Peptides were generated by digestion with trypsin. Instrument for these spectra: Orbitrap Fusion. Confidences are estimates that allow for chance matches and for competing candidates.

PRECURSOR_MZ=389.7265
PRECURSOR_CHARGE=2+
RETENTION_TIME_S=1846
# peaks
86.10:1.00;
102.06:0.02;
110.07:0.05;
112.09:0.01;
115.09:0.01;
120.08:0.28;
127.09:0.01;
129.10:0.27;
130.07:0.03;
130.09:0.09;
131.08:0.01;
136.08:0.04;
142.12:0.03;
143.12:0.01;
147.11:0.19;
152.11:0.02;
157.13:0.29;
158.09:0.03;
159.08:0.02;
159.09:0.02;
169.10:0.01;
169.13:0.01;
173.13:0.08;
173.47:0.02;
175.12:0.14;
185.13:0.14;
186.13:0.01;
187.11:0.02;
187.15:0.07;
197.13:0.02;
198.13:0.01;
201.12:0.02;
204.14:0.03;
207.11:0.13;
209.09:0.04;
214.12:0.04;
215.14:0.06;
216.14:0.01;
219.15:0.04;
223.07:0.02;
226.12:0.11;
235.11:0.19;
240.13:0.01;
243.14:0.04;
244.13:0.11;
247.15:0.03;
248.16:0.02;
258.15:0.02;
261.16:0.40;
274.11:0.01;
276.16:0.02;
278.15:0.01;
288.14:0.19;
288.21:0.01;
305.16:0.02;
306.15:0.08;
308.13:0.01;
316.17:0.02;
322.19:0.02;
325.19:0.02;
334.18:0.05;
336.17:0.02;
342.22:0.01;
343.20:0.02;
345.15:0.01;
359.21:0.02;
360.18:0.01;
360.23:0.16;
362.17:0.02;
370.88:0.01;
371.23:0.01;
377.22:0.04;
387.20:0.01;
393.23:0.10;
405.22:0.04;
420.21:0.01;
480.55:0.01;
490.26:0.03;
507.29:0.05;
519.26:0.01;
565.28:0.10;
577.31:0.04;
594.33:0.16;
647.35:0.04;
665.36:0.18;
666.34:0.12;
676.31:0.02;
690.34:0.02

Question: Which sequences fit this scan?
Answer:
* IASFVNK 99%

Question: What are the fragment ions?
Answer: 86.10 = imm. L/I | 120.08 = imm. F | 129.10 = y1-H2O | 130.09 = y1-NH3 | 131.08 = internal-AS-CO | 147.11 = y1 | 157.13 = a2 | 159.08 = internal-AS | 185.13 = b2 | 186.13 = internal-VN-CO | 207.11 = internal-SF-CO | 214.12 = internal-VN | 219.15 = internal-FV-CO | 235.11 = internal-SF | 243.14 = y2-H2O | 244.13 = y2-NH3 | 247.15 = internal-FV | 261.16 = y2 | 288.14 = internal-ASF-H2O | 306.15 = internal-ASF | 316.17 = internal-SFV-H2O | 334.18 = internal-SFV | 342.22 = y3-H2O | 343.20 = y3-NH3 | 360.23 = y3 | 405.22 = internal-ASFV | 490.26 = y4-NH3 | 507.29 = y4 | 594.33 = y5 | 647.35 = y6-H2O | 665.36 = y6

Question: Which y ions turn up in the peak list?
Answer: y1, y2, y3, y4, y5 and y6.

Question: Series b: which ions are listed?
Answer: b2.

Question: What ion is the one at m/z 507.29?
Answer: You are looking at y4 at m/z 507.29, which corresponds to the last 4 residues (FVNK), charge 1+.

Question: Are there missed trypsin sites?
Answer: None.